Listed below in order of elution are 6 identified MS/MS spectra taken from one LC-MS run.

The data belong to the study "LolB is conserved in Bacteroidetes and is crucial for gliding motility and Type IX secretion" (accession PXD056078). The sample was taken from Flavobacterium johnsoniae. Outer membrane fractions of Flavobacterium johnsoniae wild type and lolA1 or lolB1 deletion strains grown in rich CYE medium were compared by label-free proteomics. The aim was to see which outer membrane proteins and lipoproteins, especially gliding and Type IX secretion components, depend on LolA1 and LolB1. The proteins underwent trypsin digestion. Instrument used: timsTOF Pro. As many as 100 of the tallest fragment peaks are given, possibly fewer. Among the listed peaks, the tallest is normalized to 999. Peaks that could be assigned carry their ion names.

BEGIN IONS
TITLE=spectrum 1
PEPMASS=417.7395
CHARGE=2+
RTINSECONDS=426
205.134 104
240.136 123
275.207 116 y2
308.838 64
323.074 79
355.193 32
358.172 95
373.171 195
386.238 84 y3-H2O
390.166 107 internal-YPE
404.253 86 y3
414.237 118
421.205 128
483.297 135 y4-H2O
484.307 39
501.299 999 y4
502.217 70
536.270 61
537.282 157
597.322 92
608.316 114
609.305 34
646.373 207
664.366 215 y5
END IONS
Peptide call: AVYPEKK 0.99
Chemical formula: C39H63N9O11
Bond coverage: 4 of 6
Stretches of unproven order: A1-V2

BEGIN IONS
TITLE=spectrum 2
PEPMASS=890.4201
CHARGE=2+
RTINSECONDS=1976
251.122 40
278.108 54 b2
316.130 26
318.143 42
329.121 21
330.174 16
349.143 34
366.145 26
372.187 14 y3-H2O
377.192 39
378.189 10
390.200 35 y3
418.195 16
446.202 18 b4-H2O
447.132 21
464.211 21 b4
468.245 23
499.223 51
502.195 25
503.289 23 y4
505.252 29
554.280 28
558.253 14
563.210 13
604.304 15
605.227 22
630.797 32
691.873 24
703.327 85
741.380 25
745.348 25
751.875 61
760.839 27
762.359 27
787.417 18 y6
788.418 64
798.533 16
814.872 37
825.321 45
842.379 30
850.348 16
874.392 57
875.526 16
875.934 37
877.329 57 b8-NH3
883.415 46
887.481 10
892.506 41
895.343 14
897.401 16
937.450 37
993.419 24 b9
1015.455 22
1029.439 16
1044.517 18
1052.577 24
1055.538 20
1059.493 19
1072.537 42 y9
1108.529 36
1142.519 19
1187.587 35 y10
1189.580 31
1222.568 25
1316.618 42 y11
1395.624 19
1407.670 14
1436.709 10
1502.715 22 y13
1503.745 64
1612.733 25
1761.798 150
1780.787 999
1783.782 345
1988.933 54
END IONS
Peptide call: NYVSEDDAVHFIQDK 0.90
Chemical formula: C78H114N20O28
Bond coverage: 7 of 14
Stretches of unproven order: N1-Y2, V3-S4, D7-V9, H10-F11, Q13-K15

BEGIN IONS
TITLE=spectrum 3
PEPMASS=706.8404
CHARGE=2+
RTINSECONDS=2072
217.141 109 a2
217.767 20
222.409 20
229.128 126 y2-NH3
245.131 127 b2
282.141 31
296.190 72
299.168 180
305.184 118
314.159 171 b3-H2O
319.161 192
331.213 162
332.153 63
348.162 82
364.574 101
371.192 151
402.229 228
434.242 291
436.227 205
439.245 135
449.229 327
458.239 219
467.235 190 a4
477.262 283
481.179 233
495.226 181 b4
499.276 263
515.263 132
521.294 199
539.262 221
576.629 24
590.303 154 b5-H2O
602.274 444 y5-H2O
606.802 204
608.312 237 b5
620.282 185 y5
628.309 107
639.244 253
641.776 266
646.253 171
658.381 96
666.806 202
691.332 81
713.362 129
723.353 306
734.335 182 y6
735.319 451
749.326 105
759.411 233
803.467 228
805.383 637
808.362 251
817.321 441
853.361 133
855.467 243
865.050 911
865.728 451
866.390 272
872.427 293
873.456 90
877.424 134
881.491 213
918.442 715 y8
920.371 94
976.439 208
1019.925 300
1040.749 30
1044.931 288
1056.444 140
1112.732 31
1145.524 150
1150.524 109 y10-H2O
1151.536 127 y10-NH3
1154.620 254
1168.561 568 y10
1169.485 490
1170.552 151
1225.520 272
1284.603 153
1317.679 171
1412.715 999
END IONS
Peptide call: MISYLANEMNAR 0.90
Chemical formula: C59H97N17O19S2
Bond coverage: 5 of 11
Stretches of unproven order: M1-I2, S3-Y4, E8-R12

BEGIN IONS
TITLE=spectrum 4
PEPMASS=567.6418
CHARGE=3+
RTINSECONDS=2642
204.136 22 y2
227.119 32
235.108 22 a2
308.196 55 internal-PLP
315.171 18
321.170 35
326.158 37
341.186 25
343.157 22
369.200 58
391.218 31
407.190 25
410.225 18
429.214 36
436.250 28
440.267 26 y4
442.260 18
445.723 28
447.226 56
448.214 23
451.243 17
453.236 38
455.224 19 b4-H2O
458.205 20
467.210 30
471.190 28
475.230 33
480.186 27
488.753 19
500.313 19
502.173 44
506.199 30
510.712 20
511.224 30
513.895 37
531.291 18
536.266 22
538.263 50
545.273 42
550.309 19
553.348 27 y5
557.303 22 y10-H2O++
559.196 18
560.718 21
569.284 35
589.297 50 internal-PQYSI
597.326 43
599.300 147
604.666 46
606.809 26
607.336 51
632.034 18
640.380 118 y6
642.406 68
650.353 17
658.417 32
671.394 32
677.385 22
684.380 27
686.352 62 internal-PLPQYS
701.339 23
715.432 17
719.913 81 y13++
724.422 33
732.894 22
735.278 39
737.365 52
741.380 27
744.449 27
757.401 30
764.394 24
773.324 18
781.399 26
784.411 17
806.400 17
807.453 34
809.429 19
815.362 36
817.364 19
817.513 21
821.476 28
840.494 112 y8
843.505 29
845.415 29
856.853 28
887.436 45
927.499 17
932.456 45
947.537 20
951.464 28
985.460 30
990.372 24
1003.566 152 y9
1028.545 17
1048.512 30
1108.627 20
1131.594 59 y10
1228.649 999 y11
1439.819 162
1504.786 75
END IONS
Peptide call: DFPLPQYSISIVHGK 0.99
Chemical formula: C80H121N19O22
Bond coverage: 9 of 14
Stretches of unproven order: D1-F2, P3-L4, S8-I9, V12-H13, G14-K15

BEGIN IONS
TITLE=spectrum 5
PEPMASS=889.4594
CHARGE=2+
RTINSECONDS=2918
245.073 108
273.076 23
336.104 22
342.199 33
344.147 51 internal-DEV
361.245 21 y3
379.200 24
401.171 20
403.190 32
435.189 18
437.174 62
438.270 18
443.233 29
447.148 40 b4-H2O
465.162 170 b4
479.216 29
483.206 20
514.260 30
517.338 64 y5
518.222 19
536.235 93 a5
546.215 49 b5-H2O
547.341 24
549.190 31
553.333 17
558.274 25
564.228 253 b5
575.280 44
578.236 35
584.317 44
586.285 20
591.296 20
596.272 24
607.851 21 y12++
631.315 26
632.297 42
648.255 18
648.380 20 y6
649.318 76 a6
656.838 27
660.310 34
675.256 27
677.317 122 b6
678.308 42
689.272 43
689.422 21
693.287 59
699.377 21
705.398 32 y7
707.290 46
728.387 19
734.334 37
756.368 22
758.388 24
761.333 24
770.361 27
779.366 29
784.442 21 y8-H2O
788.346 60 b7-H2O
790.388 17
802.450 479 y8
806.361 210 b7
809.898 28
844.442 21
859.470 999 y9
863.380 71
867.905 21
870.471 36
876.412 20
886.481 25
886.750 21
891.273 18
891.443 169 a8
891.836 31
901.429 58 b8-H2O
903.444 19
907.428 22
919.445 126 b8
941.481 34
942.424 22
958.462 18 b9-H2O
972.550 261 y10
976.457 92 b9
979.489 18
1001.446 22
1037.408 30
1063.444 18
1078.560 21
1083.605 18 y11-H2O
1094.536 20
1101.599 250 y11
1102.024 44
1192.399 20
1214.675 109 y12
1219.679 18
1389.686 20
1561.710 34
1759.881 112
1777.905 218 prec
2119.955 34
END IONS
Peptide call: GYDEVLEIGPGMGVLTK 0.99
Chemical formula: C79H128N18O26S
Bond coverage: 10 of 16
Stretches of unproven order: G1-E4, G13-V14, L15-K17

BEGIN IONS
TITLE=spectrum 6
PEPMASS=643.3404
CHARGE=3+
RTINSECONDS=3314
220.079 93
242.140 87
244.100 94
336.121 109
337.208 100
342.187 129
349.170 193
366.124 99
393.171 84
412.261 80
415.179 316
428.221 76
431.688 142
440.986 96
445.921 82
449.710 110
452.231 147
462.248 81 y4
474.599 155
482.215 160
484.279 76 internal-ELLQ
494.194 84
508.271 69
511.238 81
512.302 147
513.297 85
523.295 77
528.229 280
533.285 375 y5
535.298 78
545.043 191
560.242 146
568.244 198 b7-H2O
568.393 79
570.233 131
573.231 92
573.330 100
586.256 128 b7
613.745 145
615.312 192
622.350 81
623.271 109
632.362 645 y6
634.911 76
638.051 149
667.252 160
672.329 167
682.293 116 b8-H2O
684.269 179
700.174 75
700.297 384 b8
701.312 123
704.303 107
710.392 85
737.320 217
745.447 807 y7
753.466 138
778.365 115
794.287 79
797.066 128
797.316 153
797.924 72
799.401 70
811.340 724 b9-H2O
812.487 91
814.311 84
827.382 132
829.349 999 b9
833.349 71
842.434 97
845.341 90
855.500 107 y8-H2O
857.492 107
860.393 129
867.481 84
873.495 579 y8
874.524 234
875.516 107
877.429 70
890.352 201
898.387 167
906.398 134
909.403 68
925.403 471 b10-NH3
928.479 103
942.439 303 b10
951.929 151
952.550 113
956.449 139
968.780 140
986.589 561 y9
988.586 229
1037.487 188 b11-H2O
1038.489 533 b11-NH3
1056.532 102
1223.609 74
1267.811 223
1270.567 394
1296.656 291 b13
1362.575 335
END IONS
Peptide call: QQGGASGNELLQLVAEVSK 0.99
Chemical formula: C81H138N24O30
Bond coverage: 9 of 18
Stretches of unproven order: Q1-G7, E16-K19